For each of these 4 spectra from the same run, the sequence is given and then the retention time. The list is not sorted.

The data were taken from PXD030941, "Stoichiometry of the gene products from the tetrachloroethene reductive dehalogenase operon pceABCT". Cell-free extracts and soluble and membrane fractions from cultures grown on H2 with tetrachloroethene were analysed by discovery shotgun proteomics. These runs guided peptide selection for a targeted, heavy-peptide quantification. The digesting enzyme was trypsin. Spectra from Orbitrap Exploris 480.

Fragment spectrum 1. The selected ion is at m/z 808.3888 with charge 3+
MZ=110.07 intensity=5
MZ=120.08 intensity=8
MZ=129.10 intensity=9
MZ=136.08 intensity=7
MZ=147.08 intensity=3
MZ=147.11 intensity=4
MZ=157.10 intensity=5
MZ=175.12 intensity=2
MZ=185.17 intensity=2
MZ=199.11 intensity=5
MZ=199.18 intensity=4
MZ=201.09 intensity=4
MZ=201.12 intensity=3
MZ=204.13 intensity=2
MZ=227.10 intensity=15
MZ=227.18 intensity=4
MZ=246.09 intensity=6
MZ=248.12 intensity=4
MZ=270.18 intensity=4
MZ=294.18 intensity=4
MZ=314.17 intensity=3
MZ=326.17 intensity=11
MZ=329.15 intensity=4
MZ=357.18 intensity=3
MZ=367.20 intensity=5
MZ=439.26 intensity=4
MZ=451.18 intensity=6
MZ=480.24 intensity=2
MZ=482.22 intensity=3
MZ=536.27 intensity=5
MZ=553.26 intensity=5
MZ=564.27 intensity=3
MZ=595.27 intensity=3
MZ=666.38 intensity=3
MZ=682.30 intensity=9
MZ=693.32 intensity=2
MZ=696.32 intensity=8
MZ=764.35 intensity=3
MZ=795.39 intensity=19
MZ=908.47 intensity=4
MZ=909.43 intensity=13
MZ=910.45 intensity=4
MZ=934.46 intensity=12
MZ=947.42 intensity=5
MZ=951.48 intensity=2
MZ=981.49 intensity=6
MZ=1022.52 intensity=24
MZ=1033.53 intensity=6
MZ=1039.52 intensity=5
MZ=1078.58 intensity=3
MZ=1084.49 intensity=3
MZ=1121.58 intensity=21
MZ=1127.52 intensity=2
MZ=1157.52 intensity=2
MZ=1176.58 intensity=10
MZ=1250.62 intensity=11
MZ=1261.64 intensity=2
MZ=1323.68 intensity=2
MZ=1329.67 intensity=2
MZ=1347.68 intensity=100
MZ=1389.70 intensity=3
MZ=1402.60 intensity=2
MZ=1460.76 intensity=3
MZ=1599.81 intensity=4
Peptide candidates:
- MNLEQAFHESSAGLLVTDADFK - confident, 99%
Ion assignments:
MZ=110.07 intensity=5 annotation=immonium H
MZ=120.08 intensity=8 annotation=immonium F
MZ=129.10 intensity=9 annotation=y1-H2O+
MZ=136.08 intensity=7 annotation=?
MZ=147.08 intensity=3 annotation=?
MZ=147.11 intensity=4 annotation=y1+
MZ=157.10 intensity=5 annotation=?
MZ=175.12 intensity=2 annotation=?
MZ=185.17 intensity=2 annotation=?
MZ=199.11 intensity=5 annotation=?
MZ=199.18 intensity=4 annotation=?
MZ=201.09 intensity=4 annotation=?
MZ=201.12 intensity=3 annotation=?
MZ=204.13 intensity=2 annotation=?
MZ=227.10 intensity=15 annotation=?
MZ=227.18 intensity=4 annotation=?
MZ=246.09 intensity=6 annotation=b2+
MZ=248.12 intensity=4 annotation=?
MZ=270.18 intensity=4 annotation=?
MZ=294.18 intensity=4 annotation=y2+
MZ=314.17 intensity=3 annotation=?
MZ=326.17 intensity=11 annotation=?
MZ=329.15 intensity=4 annotation=?
MZ=357.18 intensity=3 annotation=?
MZ=367.20 intensity=5 annotation=?
MZ=439.26 intensity=4 annotation=?
MZ=451.18 intensity=6 annotation=?
MZ=480.24 intensity=2 annotation=y4+
MZ=482.22 intensity=3 annotation=?
MZ=536.27 intensity=5 annotation=?
MZ=553.26 intensity=5 annotation=?
MZ=564.27 intensity=3 annotation=?
MZ=595.27 intensity=3 annotation=y5+
MZ=666.38 intensity=3 annotation=?
MZ=682.30 intensity=9 annotation=?
MZ=693.32 intensity=2 annotation=?
MZ=696.32 intensity=8 annotation=y6+
MZ=764.35 intensity=3 annotation=?
MZ=795.39 intensity=19 annotation=y7+
MZ=908.47 intensity=4 annotation=y8+
MZ=909.43 intensity=13 annotation=?
MZ=910.45 intensity=4 annotation=?
MZ=934.46 intensity=12 annotation=?
MZ=947.42 intensity=5 annotation=?
MZ=951.48 intensity=2 annotation=?
MZ=981.49 intensity=6 annotation=?
MZ=1022.52 intensity=24 annotation=?
MZ=1033.53 intensity=6 annotation=?
MZ=1039.52 intensity=5 annotation=?
MZ=1078.58 intensity=3 annotation=y10+
MZ=1084.49 intensity=3 annotation=?
MZ=1121.58 intensity=21 annotation=?
MZ=1127.52 intensity=2 annotation=?
MZ=1157.52 intensity=2 annotation=?
MZ=1176.58 intensity=10 annotation=?
MZ=1250.62 intensity=11 annotation=?
MZ=1261.64 intensity=2 annotation=?
MZ=1323.68 intensity=2 annotation=y13+
MZ=1329.67 intensity=2 annotation=?
MZ=1347.68 intensity=100 annotation=?
MZ=1389.70 intensity=3 annotation=?
MZ=1402.60 intensity=2 annotation=b13+
MZ=1460.76 intensity=3 annotation=?
MZ=1599.81 intensity=4 annotation=?
Recorded at 70.1 min

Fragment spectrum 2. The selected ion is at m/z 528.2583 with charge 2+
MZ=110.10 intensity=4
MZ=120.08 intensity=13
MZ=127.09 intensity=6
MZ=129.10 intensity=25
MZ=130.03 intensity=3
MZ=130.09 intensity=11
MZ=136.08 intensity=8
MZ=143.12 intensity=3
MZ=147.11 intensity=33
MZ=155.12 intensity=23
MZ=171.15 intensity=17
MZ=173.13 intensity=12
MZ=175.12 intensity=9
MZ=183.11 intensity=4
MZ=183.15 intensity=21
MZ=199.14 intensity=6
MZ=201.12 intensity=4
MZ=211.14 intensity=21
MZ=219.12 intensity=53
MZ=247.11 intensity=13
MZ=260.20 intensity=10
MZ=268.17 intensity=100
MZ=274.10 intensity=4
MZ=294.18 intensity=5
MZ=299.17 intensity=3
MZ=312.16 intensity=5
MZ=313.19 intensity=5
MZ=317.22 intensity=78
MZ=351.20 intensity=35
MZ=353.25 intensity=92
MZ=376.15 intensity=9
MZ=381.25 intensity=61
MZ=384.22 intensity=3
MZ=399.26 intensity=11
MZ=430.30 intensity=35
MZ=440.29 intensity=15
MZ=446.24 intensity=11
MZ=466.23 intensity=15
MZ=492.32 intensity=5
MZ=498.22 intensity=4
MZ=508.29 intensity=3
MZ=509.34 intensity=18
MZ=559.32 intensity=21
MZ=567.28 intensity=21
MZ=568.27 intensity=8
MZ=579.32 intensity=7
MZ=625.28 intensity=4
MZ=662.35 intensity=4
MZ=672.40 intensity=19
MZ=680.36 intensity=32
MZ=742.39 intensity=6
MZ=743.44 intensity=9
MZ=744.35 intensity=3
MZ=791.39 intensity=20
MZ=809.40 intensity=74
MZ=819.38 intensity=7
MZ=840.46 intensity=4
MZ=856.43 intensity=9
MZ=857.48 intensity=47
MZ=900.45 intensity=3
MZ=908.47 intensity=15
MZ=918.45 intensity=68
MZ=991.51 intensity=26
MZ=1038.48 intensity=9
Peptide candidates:
- M[Oxidation]VELTDGFK - confident, 99%
Ion assignments:
MZ=110.10 intensity=4 annotation=?
MZ=120.08 intensity=13 annotation=immonium F
MZ=127.09 intensity=6 annotation=?
MZ=129.10 intensity=25 annotation=y1-H2O+
MZ=130.03 intensity=3 annotation=?
MZ=130.09 intensity=11 annotation=y1-NH3+
MZ=136.08 intensity=8 annotation=?
MZ=143.12 intensity=3 annotation=?
MZ=147.11 intensity=33 annotation=y1+
MZ=155.12 intensity=23 annotation=?
MZ=171.15 intensity=17 annotation=?
MZ=173.13 intensity=12 annotation=?
MZ=175.12 intensity=9 annotation=?
MZ=183.11 intensity=4 annotation=b2-CH4SO+
MZ=183.15 intensity=21 annotation=?
MZ=199.14 intensity=6 annotation=?
MZ=201.12 intensity=4 annotation=?
MZ=211.14 intensity=21 annotation=?
MZ=219.12 intensity=53 annotation=a2+
MZ=247.11 intensity=13 annotation=b2+
MZ=260.20 intensity=10 annotation=?
MZ=268.17 intensity=100 annotation=?
MZ=274.10 intensity=4 annotation=internal TDG
MZ=294.18 intensity=5 annotation=y2+
MZ=299.17 intensity=3 annotation=?
MZ=312.16 intensity=5 annotation=b3-CH4SO+
MZ=313.19 intensity=5 annotation=?
MZ=317.22 intensity=78 annotation=?
MZ=351.20 intensity=35 annotation=y3+
MZ=353.25 intensity=92 annotation=?
MZ=376.15 intensity=9 annotation=b3+
MZ=381.25 intensity=61 annotation=?
MZ=384.22 intensity=3 annotation=?
MZ=399.26 intensity=11 annotation=?
MZ=430.30 intensity=35 annotation=?
MZ=440.29 intensity=15 annotation=?
MZ=446.24 intensity=11 annotation=?
MZ=466.23 intensity=15 annotation=y4+
MZ=492.32 intensity=5 annotation=?
MZ=498.22 intensity=4 annotation=?
MZ=508.29 intensity=3 annotation=?
MZ=509.34 intensity=18 annotation=?
MZ=559.32 intensity=21 annotation=?
MZ=567.28 intensity=21 annotation=y5+
MZ=568.27 intensity=8 annotation=?
MZ=579.32 intensity=7 annotation=?
MZ=625.28 intensity=4 annotation=?
MZ=662.35 intensity=4 annotation=y6-H2O+
MZ=672.40 intensity=19 annotation=?
MZ=680.36 intensity=32 annotation=y6+
MZ=742.39 intensity=6 annotation=?
MZ=743.44 intensity=9 annotation=?
MZ=744.35 intensity=3 annotation=?
MZ=791.39 intensity=20 annotation=y7-H2O+
MZ=809.40 intensity=74 annotation=y7+
MZ=819.38 intensity=7 annotation=?
MZ=840.46 intensity=4 annotation=?
MZ=856.43 intensity=9 annotation=?
MZ=857.48 intensity=47 annotation=?
MZ=900.45 intensity=3 annotation=?
MZ=908.47 intensity=15 annotation=y8+
MZ=918.45 intensity=68 annotation=?
MZ=991.51 intensity=26 annotation=?
MZ=1038.48 intensity=9 annotation=?
Probable co-eluting peptide: VVNALIAAER (2+, m/z 528.31): y1+ 175.12 | b2+ 199.14 | b3+ 313.19 | b4+ 384.22 | y4+ 446.24 | y5+ 559.32 | y6+ 672.40 | y7+ 743.44 | y8+ 857.48
Recorded at 53.2 min

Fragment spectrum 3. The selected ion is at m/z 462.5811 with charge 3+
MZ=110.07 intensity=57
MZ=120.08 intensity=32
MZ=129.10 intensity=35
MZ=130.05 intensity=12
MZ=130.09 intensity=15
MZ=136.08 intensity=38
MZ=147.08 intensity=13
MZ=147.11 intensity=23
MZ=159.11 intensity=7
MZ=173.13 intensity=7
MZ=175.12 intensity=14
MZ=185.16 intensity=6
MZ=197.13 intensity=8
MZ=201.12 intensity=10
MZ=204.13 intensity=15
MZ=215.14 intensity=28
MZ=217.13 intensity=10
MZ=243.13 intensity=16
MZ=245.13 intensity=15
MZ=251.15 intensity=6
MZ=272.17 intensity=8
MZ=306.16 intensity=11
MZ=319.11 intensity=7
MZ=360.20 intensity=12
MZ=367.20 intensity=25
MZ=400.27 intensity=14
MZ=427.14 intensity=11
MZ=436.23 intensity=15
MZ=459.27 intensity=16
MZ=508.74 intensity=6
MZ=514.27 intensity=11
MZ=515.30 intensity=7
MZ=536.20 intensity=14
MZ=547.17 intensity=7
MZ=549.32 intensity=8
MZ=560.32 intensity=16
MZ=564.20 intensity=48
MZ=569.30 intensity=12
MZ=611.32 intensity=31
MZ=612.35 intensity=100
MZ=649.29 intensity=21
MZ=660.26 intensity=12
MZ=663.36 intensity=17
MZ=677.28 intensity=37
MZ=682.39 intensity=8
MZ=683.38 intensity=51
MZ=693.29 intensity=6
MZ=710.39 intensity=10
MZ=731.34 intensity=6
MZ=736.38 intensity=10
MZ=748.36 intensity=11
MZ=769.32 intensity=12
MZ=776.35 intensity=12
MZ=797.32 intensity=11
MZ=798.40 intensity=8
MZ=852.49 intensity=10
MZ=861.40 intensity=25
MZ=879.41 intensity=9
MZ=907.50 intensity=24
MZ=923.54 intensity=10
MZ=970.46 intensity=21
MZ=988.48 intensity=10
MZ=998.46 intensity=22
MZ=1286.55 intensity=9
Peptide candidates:
- HQGLINYTVGQR - confident, 99%
Ion assignments:
MZ=110.07 intensity=57 annotation=immonium H
MZ=120.08 intensity=32 annotation=?
MZ=129.10 intensity=35 annotation=?
MZ=130.05 intensity=12 annotation=?
MZ=130.09 intensity=15 annotation=?
MZ=136.08 intensity=38 annotation=immonium Y
MZ=147.08 intensity=13 annotation=?
MZ=147.11 intensity=23 annotation=?
MZ=159.11 intensity=7 annotation=?
MZ=173.13 intensity=7 annotation=?
MZ=175.12 intensity=14 annotation=y1+
MZ=185.16 intensity=6 annotation=?
MZ=197.13 intensity=8 annotation=?
MZ=201.12 intensity=10 annotation=?
MZ=204.13 intensity=15 annotation=?
MZ=215.14 intensity=28 annotation=?
MZ=217.13 intensity=10 annotation=?
MZ=243.13 intensity=16 annotation=?
MZ=245.13 intensity=15 annotation=?
MZ=251.15 intensity=6 annotation=?
MZ=272.17 intensity=8 annotation=?
MZ=306.16 intensity=11 annotation=?
MZ=319.11 intensity=7 annotation=?
MZ=360.20 intensity=12 annotation=y3+
MZ=367.20 intensity=25 annotation=?
MZ=400.27 intensity=14 annotation=?
MZ=427.14 intensity=11 annotation=?
MZ=436.23 intensity=15 annotation=b4+
MZ=459.27 intensity=16 annotation=y4+
MZ=508.74 intensity=6 annotation=?
MZ=514.27 intensity=11 annotation=?
MZ=515.30 intensity=7 annotation=?
MZ=536.20 intensity=14 annotation=?
MZ=547.17 intensity=7 annotation=?
MZ=549.32 intensity=8 annotation=b5+
MZ=560.32 intensity=16 annotation=y5+
MZ=564.20 intensity=48 annotation=?
MZ=569.30 intensity=12 annotation=?
MZ=611.32 intensity=31 annotation=?
MZ=612.35 intensity=100 annotation=?
MZ=649.29 intensity=21 annotation=?
MZ=660.26 intensity=12 annotation=?
MZ=663.36 intensity=17 annotation=b6+
MZ=677.28 intensity=37 annotation=?
MZ=682.39 intensity=8 annotation=?
MZ=683.38 intensity=51 annotation=?
MZ=693.29 intensity=6 annotation=?
MZ=710.39 intensity=10 annotation=?
MZ=731.34 intensity=6 annotation=?
MZ=736.38 intensity=10 annotation=?
MZ=748.36 intensity=11 annotation=?
MZ=769.32 intensity=12 annotation=?
MZ=776.35 intensity=12 annotation=?
MZ=797.32 intensity=11 annotation=?
MZ=798.40 intensity=8 annotation=?
MZ=852.49 intensity=10 annotation=?
MZ=861.40 intensity=25 annotation=?
MZ=879.41 intensity=9 annotation=?
MZ=907.50 intensity=24 annotation=?
MZ=923.54 intensity=10 annotation=?
MZ=970.46 intensity=21 annotation=?
MZ=988.48 intensity=10 annotation=?
MZ=998.46 intensity=22 annotation=?
MZ=1286.55 intensity=9 annotation=?
Recorded at 49.1 min

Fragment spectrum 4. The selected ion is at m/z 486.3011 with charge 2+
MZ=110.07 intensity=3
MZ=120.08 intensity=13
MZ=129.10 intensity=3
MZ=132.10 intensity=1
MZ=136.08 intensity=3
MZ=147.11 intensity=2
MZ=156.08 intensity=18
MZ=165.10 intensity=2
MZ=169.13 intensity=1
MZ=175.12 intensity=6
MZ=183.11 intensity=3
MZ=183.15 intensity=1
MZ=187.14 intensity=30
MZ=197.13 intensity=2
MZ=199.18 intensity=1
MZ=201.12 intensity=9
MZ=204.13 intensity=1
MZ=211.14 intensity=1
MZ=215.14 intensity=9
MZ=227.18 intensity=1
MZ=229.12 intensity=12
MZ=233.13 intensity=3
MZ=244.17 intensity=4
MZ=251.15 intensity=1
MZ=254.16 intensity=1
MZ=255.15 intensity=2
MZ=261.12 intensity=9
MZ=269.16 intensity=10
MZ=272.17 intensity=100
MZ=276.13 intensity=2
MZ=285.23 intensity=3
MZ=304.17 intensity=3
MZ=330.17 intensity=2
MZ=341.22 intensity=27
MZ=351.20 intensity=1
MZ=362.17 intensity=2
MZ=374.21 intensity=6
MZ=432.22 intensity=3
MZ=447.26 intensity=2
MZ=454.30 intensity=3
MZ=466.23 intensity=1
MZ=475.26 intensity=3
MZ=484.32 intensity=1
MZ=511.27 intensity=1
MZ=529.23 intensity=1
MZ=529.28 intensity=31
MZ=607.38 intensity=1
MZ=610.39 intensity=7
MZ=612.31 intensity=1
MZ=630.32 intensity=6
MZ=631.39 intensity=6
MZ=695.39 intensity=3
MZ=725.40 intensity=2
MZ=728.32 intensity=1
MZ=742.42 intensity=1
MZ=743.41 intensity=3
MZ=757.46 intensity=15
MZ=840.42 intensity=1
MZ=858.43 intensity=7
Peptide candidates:
- TLFGVLPPK - confident, 99%
Ion assignments:
MZ=110.07 intensity=3 annotation=?
MZ=120.08 intensity=13 annotation=immonium F
MZ=129.10 intensity=3 annotation=y1-H2O+
MZ=132.10 intensity=1 annotation=?
MZ=136.08 intensity=3 annotation=?
MZ=147.11 intensity=2 annotation=y1+
MZ=156.08 intensity=18 annotation=?
MZ=165.10 intensity=2 annotation=?
MZ=169.13 intensity=1 annotation=?
MZ=175.12 intensity=6 annotation=?
MZ=183.11 intensity=3 annotation=?
MZ=183.15 intensity=1 annotation=?
MZ=187.14 intensity=30 annotation=a2+
MZ=197.13 intensity=2 annotation=b2-H2O+
MZ=199.18 intensity=1 annotation=?
MZ=201.12 intensity=9 annotation=?
MZ=204.13 intensity=1 annotation=?
MZ=211.14 intensity=1 annotation=?
MZ=215.14 intensity=9 annotation=b2+
MZ=227.18 intensity=1 annotation=?
MZ=229.12 intensity=12 annotation=?
MZ=233.13 intensity=3 annotation=?
MZ=244.17 intensity=4 annotation=y2+
MZ=251.15 intensity=1 annotation=?
MZ=254.16 intensity=1 annotation=?
MZ=255.15 intensity=2 annotation=?
MZ=261.12 intensity=9 annotation=?
MZ=269.16 intensity=10 annotation=?
MZ=272.17 intensity=100 annotation=?
MZ=276.13 intensity=2 annotation=?
MZ=285.23 intensity=3 annotation=?
MZ=304.17 intensity=3 annotation=internal FGV
MZ=330.17 intensity=2 annotation=?
MZ=341.22 intensity=27 annotation=y3+
MZ=351.20 intensity=1 annotation=?
MZ=362.17 intensity=2 annotation=?
MZ=374.21 intensity=6 annotation=?
MZ=432.22 intensity=3 annotation=?
MZ=447.26 intensity=2 annotation=?
MZ=454.30 intensity=3 annotation=y4+
MZ=466.23 intensity=1 annotation=?
MZ=475.26 intensity=3 annotation=?
MZ=484.32 intensity=1 annotation=?
MZ=511.27 intensity=1 annotation=?
MZ=529.23 intensity=1 annotation=?
MZ=529.28 intensity=31 annotation=?
MZ=607.38 intensity=1 annotation=?
MZ=610.39 intensity=7 annotation=y6+
MZ=612.31 intensity=1 annotation=?
MZ=630.32 intensity=6 annotation=?
MZ=631.39 intensity=6 annotation=?
MZ=695.39 intensity=3 annotation=?
MZ=725.40 intensity=2 annotation=?
MZ=728.32 intensity=1 annotation=?
MZ=742.42 intensity=1 annotation=?
MZ=743.41 intensity=3 annotation=?
MZ=757.46 intensity=15 annotation=y7+
MZ=840.42 intensity=1 annotation=?
MZ=858.43 intensity=7 annotation=?
Recorded at 63.4 min